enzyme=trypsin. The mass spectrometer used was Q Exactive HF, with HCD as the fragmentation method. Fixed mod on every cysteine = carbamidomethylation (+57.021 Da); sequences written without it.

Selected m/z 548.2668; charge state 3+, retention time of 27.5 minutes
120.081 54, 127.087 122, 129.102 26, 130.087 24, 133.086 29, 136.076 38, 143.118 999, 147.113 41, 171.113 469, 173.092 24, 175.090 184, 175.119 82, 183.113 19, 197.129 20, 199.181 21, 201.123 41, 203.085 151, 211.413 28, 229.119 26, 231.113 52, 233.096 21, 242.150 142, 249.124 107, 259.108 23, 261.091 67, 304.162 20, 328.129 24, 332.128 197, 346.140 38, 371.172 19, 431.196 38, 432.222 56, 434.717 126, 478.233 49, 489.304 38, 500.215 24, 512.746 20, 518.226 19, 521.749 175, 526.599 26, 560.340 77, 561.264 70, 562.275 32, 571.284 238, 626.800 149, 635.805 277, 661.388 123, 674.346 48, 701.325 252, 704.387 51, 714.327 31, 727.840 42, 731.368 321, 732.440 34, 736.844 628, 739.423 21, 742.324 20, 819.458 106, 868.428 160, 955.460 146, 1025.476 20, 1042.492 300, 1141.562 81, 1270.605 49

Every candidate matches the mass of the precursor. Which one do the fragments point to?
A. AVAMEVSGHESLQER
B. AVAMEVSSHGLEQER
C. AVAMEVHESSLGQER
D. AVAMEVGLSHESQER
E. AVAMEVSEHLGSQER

(B)
Count the b and y ions that match: 15 for A, 20 for B, 13 for C, 13 for D and 15 for E.

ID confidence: 99%
Fragment annotation: y1 175.119; y2 304.162; y3 432.222; y4 561.264; y5 674.346; y6 731.368; y7 868.428; y7(2+) 434.717; y8 955.460; y8(2+) 478.233; y9 1042.492; y9(2+) 521.749; y10 1141.562; y10(2+) 571.284; y11 1270.605; y11(2+) 635.805; y12(2+) 701.325; y13(2+) 736.844; b2 171.113; b3 242.150; y9-H2O(2+) 512.746; y10-H2O(2+) 562.275; y11-H2O(2+) 626.800; y13-H2O(2+) 727.840; a2 143.118; internal AM-CO 175.090; internal EV-CO 201.123; internal AM 203.085; internal EV 229.119; internal ME-CO 233.096; internal ME 261.091; internal AME 332.128; internal VAME 431.196
Apparently also in the isolation window: EFSATAAATVK (2+, m/z 548.29): y1 147.113; y5 489.304; y6 560.340; y7 661.388; y9 819.458